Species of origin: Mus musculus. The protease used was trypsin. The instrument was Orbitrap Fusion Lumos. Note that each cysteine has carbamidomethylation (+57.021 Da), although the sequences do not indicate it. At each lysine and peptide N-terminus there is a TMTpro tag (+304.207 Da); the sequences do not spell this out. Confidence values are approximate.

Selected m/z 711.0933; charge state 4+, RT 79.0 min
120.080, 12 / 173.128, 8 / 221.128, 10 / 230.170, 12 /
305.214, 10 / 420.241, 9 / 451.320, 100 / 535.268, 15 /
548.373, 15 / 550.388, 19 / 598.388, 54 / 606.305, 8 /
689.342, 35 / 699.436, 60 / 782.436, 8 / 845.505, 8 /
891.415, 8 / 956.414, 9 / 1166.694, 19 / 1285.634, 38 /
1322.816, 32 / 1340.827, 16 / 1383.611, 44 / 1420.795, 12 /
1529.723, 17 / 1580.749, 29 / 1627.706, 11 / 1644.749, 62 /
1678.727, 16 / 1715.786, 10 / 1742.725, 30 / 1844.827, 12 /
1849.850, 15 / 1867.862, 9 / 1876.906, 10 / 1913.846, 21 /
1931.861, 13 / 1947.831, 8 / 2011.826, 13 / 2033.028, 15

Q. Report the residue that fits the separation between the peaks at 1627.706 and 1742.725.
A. Observed difference: 115.019. Matching residue: aspartate (D). Residue mass: 115.027.

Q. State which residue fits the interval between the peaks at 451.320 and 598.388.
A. The step is 147.068; phenylalanine (F) has residue mass 147.068 and matches it.

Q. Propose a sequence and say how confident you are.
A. DDAT[+79.9663]PVRDEPM[+15.9949]DAESITFK (99%)

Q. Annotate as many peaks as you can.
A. 120.080 (imm. F) | 305.214 (intact tag) | 420.241 (b1) | 451.320 (y1) | 535.268 (b2) | 598.388 (y2) | 606.305 (b3) | 689.342 (b4-H3PO4) | 699.436 (y3) | 1285.634 (b9-H3PO4) | 1383.611 (b9) | 1529.723 (b11-H3PO4) | 1627.706 (b11) | 1644.749 (b12-H3PO4) | 1678.727 (b12-CH4SO) | 1715.786 (b13-H3PO4) | 1742.725 (b12) | 1844.827 (b14-H3PO4) | 1931.861 (b15-H3PO4) | 2011.826 (b15-H2O)